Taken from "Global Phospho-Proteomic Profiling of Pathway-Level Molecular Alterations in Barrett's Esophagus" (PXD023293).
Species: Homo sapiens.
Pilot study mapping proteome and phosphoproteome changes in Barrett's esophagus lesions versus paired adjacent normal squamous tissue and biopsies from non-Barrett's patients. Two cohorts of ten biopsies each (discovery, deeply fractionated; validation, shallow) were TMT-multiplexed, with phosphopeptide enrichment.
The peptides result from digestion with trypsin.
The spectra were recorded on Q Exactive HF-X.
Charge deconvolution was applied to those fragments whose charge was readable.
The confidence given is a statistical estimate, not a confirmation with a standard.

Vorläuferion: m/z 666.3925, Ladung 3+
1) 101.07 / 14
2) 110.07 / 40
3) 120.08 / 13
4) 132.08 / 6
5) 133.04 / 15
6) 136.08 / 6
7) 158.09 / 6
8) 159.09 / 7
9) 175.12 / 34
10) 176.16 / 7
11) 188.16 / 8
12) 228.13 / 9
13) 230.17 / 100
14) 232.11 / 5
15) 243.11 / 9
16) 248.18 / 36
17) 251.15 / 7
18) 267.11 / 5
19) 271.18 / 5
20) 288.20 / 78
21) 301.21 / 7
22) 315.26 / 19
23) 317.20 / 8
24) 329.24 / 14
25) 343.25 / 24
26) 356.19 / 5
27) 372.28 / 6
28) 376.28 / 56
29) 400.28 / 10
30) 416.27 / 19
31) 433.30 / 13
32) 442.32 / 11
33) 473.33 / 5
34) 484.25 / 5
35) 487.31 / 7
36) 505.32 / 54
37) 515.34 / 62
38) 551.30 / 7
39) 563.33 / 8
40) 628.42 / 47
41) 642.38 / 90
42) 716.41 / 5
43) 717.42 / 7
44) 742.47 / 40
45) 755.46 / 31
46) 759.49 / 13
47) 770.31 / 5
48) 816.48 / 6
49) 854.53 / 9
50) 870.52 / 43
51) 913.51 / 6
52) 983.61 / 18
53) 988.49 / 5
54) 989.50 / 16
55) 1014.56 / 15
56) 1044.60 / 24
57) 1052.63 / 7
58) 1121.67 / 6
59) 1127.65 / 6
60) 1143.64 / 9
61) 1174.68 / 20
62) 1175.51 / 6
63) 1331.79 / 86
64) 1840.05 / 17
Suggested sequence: (tmt)-SVVLNQLC(cam)VLHEK(tmt) [99%]
Modifications: a TMT 6/10/11-plex tag on the N-terminus, carbamidomethylation on C8 and a TMT 6/10/11-plex tag on K13
Explained intensity: 56%
Protein: Albumin (ALB, P02768)
Protein positions: 478-490
Observed mass: 1996.156 Da
Assigned peaks: 376.28 [y1]; 505.32 [y2]; 642.38 [y3]; 755.46 [y4]; 854.53 [y5]; 1014.56 [y6]; 1127.65 [y7]; 317.20 [b1]; 416.27 [b2]; 515.34 [b3]; 628.42 [b4]; 742.47 [b5]; 870.52 [b6]; 983.61 [b7]; 1143.64 [b8]; 487.31 [y2-H2O]; 228.13 [int. LN]; 243.11 [int. NQ]; 251.15 [int. LH]; 267.11 [int. HE]; 356.19 [int. LNQ]; 101.07 [imm. Q]; 110.07 [imm. H]; 133.04 [imm. C(cam)]; 230.17 [tag ion]